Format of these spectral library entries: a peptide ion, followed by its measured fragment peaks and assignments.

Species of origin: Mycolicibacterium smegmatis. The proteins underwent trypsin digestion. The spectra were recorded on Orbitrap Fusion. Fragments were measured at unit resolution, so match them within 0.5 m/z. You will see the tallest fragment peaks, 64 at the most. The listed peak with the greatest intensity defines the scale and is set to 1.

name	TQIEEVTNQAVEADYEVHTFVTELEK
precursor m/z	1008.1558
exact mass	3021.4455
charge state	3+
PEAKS
(230.14 : 1.00) <b(2)+>
(243.13 : 0.22)
(1103.59 : 0.19) <y(9)+>
(343.19 : 0.19) <b(3)+>
(195.10 : 0.15) <y(3)++>
(231.16 : 0.13)
(1104.65 : 0.13) <y(9)+ isotope>
(619.35 : 0.13) <y(5)+>
(372.20 : 0.12) <y(3)-NH3+>
(415.22 : 0.10)
(472.28 : 0.10) <b(4)+>
(1162.68 : 0.10)
(514.29 : 0.09)
(966.63 : 0.09) <y(8)+>
(259.04 : 0.09)
(312.17 : 0.08)
(344.21 : 0.08)
(602.39 : 0.07)
(865.44 : 0.07) <y(7)+>
(1085.59 : 0.07) <y(9)-H2O+>
(967.55 : 0.07) <y(8)+ isotope>
(147.17 : 0.06) <y(1)+>
(229.21 : 0.06)
(583.23 : 0.06) <b(5)-H2O+>
(242.51 : 0.06)
(990.85 : 0.06)
(1046.74 : 0.06)
(1054.78 : 0.06) <y(18)++>
(572.39 : 0.06)
(1203.69 : 0.06)
(389.25 : 0.06) <y(3)+>
(497.31 : 0.06)
(1202.68 : 0.06)
(601.35 : 0.06)
(340.23 : 0.06)
(473.26 : 0.05)
(276.17 : 0.05) <y(2)+>
(129.14 : 0.05) <y(1)-H2O+>
(341.33 : 0.05)
(370.12 : 0.05)
(455.25 : 0.05) <b(4)-NH3+>
(258.15 : 0.05) <y(2)-H2O+>
(955.70 : 0.05)
(130.20 : 0.05)
(398.11 : 0.05)
(443.31 : 0.05)
(471.35 : 0.05)
(518.37 : 0.05) <y(4)+>
(906.49 : 0.05)
(620.21 : 0.05) <y(5)+ isotope>
(316.13 : 0.05)
(905.75 : 0.05)
(212.09 : 0.04) <b(2)-H2O+>
(1331.85 : 0.04)
(584.24 : 0.04)
(136.14 : 0.04) <Imm-Y>
(683.31 : 0.04) <b(6)-NH3+>
(459.30 : 0.04)
(719.36 : 0.04)
(573.52 : 0.04)
(201.15 : 0.04)
(183.11 : 0.04)
(841.06 : 0.04) <y(14)++>
(241.21 : 0.04)
Assignment confidence: confident, 99%

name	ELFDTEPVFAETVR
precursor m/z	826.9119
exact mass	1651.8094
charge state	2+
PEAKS
(918.53 : 1.00) <y(8)+>
(215.19 : 0.38) <a(2)+>
(919.54 : 0.36) <y(8)+ isotope>
(243.21 : 0.28) <b(2)+>
(175.11 : 0.28) <y(1)+>
(346.17 : 0.27)
(129.10 : 0.26)
(263.10 : 0.23)
(120.21 : 0.23) <Imm-F>
(235.16 : 0.20)
(1148.61 : 0.20) <y(10)+>
(159.06 : 0.20)
(187.11 : 0.19)
(1047.59 : 0.18) <y(9)+>
(185.19 : 0.17)
(136.12 : 0.16)
(1263.66 : 0.16) <y(11)+>
(197.16 : 0.15)
(130.08 : 0.15)
(233.18 : 0.14)
(199.17 : 0.14)
(722.38 : 0.14) <y(6)+>
(364.19 : 0.14)
(228.16 : 0.13)
(345.39 : 0.13)
(141.07 : 0.12)
(169.15 : 0.12)
(200.14 : 0.12)
(217.13 : 0.12)
(328.16 : 0.12)
(173.08 : 0.11)
(232.14 : 0.11)
(671.35 : 0.11)
(147.15 : 0.11)
(157.10 : 0.11) <y(1)-H2O+>
(201.16 : 0.11)
(334.15 : 0.11)
(459.43 : 0.11)
(575.35 : 0.11) <y(5)+>
(225.12 : 0.11) <b(2)-H2O+>
(357.20 : 0.11) <y(3)-H2O+>
(171.10 : 0.11)
(398.27 : 0.10)
(1264.66 : 0.10) <y(11)+ isotope>
(493.29 : 0.10)
(288.25 : 0.10)
(375.26 : 0.10) <y(3)+>
(441.19 : 0.10)
(851.44 : 0.10)
(318.16 : 0.10)
(475.27 : 0.10)
(213.04 : 0.10)
(183.13 : 0.10)
(397.25 : 0.10)
(1149.57 : 0.10)
(429.23 : 0.09)
(1016.02 : 0.09)
(588.24 : 0.09) <b(5)-H2O+>
(229.16 : 0.09)
(211.15 : 0.09)
(231.02 : 0.09)
(933.55 : 0.09)
(186.14 : 0.09)
(473.36 : 0.09)
Assignment confidence: confident, 99%